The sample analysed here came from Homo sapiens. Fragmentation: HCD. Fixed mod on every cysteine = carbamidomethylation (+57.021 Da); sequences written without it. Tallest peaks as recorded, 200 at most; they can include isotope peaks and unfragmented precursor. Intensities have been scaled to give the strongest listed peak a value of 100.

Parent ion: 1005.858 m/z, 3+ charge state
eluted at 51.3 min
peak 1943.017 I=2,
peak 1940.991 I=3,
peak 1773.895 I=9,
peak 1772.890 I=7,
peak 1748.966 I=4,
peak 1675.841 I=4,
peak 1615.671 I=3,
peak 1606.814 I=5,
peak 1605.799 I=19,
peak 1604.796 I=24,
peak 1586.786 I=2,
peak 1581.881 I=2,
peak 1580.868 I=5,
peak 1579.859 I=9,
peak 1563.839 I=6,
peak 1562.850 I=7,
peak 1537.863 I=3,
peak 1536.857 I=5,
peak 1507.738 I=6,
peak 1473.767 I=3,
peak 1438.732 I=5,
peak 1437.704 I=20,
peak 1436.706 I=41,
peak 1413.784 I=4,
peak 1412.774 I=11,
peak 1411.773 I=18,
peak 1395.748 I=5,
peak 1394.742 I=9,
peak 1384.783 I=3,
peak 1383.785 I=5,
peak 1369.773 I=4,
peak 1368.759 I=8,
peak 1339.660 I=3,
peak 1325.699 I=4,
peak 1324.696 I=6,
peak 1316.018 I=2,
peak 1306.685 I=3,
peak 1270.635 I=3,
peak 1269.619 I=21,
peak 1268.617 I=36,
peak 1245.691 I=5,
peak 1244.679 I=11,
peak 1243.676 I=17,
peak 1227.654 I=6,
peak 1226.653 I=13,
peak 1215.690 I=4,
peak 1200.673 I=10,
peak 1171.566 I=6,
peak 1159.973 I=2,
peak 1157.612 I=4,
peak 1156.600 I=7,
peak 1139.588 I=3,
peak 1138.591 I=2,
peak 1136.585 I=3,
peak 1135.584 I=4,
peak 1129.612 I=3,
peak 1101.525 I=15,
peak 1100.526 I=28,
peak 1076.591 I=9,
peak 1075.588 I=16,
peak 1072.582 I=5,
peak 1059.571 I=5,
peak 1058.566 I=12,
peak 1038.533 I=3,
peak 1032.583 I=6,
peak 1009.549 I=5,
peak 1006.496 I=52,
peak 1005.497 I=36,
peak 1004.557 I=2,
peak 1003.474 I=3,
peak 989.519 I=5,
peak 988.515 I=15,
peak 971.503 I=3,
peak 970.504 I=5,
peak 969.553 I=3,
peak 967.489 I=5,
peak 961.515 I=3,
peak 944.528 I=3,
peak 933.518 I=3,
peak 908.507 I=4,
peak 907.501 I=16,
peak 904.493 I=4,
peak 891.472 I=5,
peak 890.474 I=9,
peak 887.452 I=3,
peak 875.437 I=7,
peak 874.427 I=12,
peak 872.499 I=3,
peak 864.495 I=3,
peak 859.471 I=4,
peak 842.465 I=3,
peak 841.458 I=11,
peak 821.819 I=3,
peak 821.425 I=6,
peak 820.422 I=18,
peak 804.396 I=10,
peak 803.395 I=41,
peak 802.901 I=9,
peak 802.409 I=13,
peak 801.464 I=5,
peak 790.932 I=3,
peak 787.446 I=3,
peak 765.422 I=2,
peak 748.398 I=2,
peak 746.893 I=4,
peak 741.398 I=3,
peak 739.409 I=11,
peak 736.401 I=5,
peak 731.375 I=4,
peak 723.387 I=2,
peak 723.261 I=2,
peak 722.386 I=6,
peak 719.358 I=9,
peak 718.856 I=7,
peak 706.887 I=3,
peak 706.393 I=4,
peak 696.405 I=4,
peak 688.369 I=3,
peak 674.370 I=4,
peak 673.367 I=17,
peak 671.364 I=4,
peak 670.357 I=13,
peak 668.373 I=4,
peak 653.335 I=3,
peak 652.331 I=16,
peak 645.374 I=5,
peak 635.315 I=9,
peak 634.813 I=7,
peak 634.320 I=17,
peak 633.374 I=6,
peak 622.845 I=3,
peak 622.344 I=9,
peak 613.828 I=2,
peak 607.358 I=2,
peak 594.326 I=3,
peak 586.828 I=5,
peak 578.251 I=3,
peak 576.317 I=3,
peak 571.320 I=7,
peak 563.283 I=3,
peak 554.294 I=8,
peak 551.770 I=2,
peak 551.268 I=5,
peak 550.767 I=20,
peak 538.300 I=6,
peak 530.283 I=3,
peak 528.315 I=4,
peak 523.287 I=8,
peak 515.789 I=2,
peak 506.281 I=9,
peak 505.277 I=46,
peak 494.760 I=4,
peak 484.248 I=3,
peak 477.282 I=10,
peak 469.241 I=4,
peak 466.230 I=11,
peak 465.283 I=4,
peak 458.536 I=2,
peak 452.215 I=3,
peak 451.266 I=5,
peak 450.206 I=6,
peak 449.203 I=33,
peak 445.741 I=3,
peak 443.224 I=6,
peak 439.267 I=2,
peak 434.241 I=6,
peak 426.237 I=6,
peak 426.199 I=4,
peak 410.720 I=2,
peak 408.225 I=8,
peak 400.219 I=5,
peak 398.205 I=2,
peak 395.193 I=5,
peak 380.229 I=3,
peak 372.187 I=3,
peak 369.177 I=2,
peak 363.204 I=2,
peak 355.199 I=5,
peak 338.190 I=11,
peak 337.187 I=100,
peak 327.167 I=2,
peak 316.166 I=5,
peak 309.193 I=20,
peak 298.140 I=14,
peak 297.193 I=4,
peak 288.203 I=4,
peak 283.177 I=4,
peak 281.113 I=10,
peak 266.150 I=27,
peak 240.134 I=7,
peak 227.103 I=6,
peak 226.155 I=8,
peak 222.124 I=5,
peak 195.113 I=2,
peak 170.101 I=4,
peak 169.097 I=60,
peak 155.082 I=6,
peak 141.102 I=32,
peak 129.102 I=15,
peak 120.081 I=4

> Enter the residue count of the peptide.
It contains 31 residues.

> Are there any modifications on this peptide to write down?
Modified: yes (carbamylation on the N-terminus).

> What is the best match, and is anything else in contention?
[+43.0058]-KEAAKPAPAPAPAPAPAPAPAPEAPKEPAFD [probable, 90%] / KEAAK[+43.0058]PAPAPAPAPAPAPAPAPEAPKEPAFD [unlikely, 5%]
The doubt is over which residue is modified.

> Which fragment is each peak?
| m/z | ion |
|---|---|
| 120.081 | imm. F |
| 141.102 | internal PA-CO |
| 169.097 | internal PA |
| 170.101 | internal PA+i |
| 226.155 | internal KP |
| 227.103 | internal PE |
| 240.134 | internal APA |
| 266.150 | internal PAP |
| 281.113 | y2 |
| 297.193 | internal AKP |
| 298.140 | internal APE |
| 316.166 | internal PAF |
| 337.187 | internal PAPA |
| 338.190 | internal PAPA+i |
| 355.199 | internal PKE |
| 369.177 | internal APEA |
| 372.187 | b3 |
| 395.193 | internal PAPE |
| 400.219 | internal EAAK |
| 426.199 | b4-NH3 |
| 426.237 | internal EAPK |
| 434.241 | internal PAPAP |
| 443.224 | b4 |
| 445.741 | b9-NH3²⁺ |
| 449.203 | y4 |
| 450.206 | y4+i |
| 466.230 | internal PAPEA |
| 505.277 | internal PAPAPA |
| 506.281 | internal PAPAPA+i |
| 523.287 | internal PEAPK |
| 538.300 | b11²⁺ |
| 550.767 | y10²⁺ |
| 551.268 | y10²⁺+i |
| 551.770 | y10²⁺+2i |
| 554.294 | b5-NH3 |
| 563.283 | internal PAPAPE |
| 571.320 | b5 |
| 578.251 | y5 |
| 586.828 | b12²⁺ |
| 613.828 | b13-NH3²⁺ |
| 622.344 | b13²⁺ |
| 622.845 | b13²⁺+i |
| 634.813 | y12²⁺ |
| 635.315 | y12²⁺+i |
| 652.331 | internal PEAPKE |
| 653.335 | internal PEAPKE+i |
| 668.373 | b6 |
| 670.357 | internal PKEPAF |
| 671.364 | internal PKEPAF+i |
| 706.393 | b15²⁺ |
| 718.856 | y14²⁺ |
| 719.358 | y14²⁺+i |
| 722.386 | b7-NH3 |
| 723.387 | b7-NH3+i |
| 739.409 | b7 |
| 802.901 | y16²⁺ |
| 803.395 | y7 |
| 804.396 | y7+i |
| 874.427 | y8 |
| 875.437 | y8+i |
| 890.474 | b9-NH3 |
| 891.472 | b9-NH3+i |
| 907.501 | b9 |
| 908.507 | b9+i |
| 1003.474 | y9 |
| 1058.566 | b11-NH3 |
| 1059.571 | b11-NH3+i |
| 1075.588 | b11 |
| 1076.591 | b11+i |
| 1100.526 | y10 |
| 1101.525 | y10+i |
| 1171.566 | y11 |
| 1215.690 | a13 |
| 1226.653 | b13-NH3 |
| 1227.654 | b13-NH3+i |
| 1243.676 | b13 |
| 1244.679 | b13+i |
| 1245.691 | b13+2i |
| 1268.617 | y12 |
| 1269.619 | y12+i |
| 1339.660 | y13 |
| 1394.742 | b15-NH3 |
| 1395.748 | b15-NH3+i |
| 1411.773 | b15 |
| 1412.774 | b15+i |
| 1413.784 | b15+2i |
| 1436.706 | y14 |
| 1437.704 | y14+i |
| 1507.738 | y15 |
| 1579.859 | b17 |
| 1580.868 | b17+i |
| 1581.881 | b17+2i |
| 1586.786 | y16-H2O |
| 1604.796 | y16 |
| 1605.799 | y16+i |
| 1606.814 | y16+2i |
| 1675.841 | y17 |
| 1772.890 | y18 |
| 1773.895 | y18+i |
| 1940.991 | y20 |

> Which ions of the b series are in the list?
b3, b4, b5, b6, b7, b9, b11, b12, b13, b15 and b17.

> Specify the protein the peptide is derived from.
Myosin light chain 4 (MYL4, P12829), residues 10 to 40.

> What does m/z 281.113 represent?
The peak at m/z 281.113 comes from y2, that is, the last 2 residues (FD), charge 1+.

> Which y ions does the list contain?
y2, y4, y5, y7, y8, y9, y10, y11, y12, y13, y14, y15, y16, y17, y18 and y20.